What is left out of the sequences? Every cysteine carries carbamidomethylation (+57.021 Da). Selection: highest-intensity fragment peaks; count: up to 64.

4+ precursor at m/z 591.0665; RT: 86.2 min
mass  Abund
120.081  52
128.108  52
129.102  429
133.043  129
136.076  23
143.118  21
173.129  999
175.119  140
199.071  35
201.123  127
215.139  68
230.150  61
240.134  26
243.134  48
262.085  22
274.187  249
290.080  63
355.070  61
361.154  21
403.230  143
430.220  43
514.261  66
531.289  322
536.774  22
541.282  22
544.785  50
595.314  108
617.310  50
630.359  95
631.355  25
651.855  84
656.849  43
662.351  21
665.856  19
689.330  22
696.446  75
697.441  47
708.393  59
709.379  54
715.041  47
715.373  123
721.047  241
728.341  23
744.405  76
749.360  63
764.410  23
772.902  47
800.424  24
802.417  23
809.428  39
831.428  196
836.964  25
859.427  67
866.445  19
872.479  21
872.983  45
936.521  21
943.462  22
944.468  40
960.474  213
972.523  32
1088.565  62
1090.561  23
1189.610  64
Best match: SLCEKAKEILTKESNVQEVR - 99%
Modified residues: only the fixed ones
Intensity explained: 71%
Species: Homo sapiens
Measured neutral mass: 2360.237 Da
Residues the ladder does not order: S1-L2
Assigned peaks:
133.043 → immonium C(cam)
173.129 → a2
175.119 → y1
201.123 → b2
215.139 → int. LT
230.150 → int. TK
243.134 → int. EI
262.085 → int. CE-CO
274.187 → y2
290.080 → int. CE
361.154 → b3
403.230 → y3
514.261 → y4-NH3
531.289 → y4
544.785 → y9 2+
595.314 → y10 2+
630.359 → y5
651.855 → y11 2+
689.330 → b6
708.393 → y12 2+
721.047 → y18 3+
744.405 → y6
764.410 → y13-NH3 2+
772.902 → y13 2+
800.424 → b14-H2O 2+
809.428 → b14 2+
831.428 → y7
836.964 → y14 2+
866.445 → b15 2+
872.479 → y15 2+
936.521 → y16 2+
943.462 → y8-NH3
960.474 → y8
1088.565 → y9
1189.610 → y10

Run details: Taxonomy: Homo sapiens. The sample: material: peripheral blood mononuclear cells; treatment: inflammatory stimulation plus dexamethasone; extract: cytoplasmic proteins. The proteins underwent trypsin digestion. These are HCD spectra.